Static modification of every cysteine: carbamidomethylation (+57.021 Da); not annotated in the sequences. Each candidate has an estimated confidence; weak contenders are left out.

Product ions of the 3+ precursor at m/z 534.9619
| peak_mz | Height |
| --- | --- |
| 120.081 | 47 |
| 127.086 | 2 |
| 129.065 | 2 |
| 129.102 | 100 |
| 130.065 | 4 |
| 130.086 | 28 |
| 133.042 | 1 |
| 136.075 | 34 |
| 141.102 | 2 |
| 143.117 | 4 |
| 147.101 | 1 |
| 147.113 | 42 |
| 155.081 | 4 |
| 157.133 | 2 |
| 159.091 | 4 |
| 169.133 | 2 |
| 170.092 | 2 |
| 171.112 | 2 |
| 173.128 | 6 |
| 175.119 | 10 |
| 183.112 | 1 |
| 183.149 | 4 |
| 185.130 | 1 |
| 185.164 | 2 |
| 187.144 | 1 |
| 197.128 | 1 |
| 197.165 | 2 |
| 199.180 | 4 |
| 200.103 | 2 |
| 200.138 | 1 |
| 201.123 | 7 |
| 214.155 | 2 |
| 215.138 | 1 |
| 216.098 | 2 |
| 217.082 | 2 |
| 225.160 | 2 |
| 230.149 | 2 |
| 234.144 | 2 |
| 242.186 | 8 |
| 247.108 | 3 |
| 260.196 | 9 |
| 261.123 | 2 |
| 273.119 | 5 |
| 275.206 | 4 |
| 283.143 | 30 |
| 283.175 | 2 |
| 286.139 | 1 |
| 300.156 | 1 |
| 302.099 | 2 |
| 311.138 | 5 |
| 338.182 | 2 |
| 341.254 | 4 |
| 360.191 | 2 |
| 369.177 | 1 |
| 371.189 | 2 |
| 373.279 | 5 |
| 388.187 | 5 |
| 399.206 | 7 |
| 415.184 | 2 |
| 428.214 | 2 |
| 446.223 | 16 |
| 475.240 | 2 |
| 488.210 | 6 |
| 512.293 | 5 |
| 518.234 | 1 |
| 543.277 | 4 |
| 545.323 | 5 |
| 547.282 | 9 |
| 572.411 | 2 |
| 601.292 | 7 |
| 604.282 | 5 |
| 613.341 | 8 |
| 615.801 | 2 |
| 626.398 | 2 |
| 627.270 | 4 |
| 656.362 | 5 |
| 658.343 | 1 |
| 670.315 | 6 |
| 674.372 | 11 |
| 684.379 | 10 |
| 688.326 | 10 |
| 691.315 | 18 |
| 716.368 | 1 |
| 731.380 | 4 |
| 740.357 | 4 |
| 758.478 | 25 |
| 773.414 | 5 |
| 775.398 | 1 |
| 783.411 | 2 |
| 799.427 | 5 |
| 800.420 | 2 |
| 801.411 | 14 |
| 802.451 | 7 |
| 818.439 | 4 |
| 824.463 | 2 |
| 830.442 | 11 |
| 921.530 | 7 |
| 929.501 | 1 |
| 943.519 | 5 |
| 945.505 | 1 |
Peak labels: y1 at 147.113; y2 at 260.196; y3 at 373.279; y3^2+ at 187.144; y5 at 545.323; y6 at 674.372; b4 at 488.210; b5 at 601.292; b6 at 688.326; b7 at 801.411; b8 at 929.501; b11^2+ at 615.801; y1-H2O at 129.102; y1-NH3 at 130.086; y2-H2O at 242.186; y6-H2O at 656.362; b6-H2O at 670.315; a7 at 773.414; internal-GDI at 286.139; internal-EGD at 302.099; internal-EGDI at 415.184
Match: DRSELSLKEGDIIK
Assignment confidence: near certain, 99%
PTMs: none | Precursor error: +0.9 ppm | Intensity explained: 40% | Cleavages seen: 9 of 13 | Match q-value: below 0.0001 | Protein: Proto-oncogene vav (VAV1, P15498) | Protein positions: 797-810 | Species: Homo sapiens | Order not shown by the fragments: D1-E4, G10-D11

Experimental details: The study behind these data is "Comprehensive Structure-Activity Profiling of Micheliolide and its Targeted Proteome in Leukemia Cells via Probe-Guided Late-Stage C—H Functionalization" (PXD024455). The sample derives from Homo sapiens. Enzyme: trypsin. Fragmentation by HCD; spectra measured on Q Exactive Plus.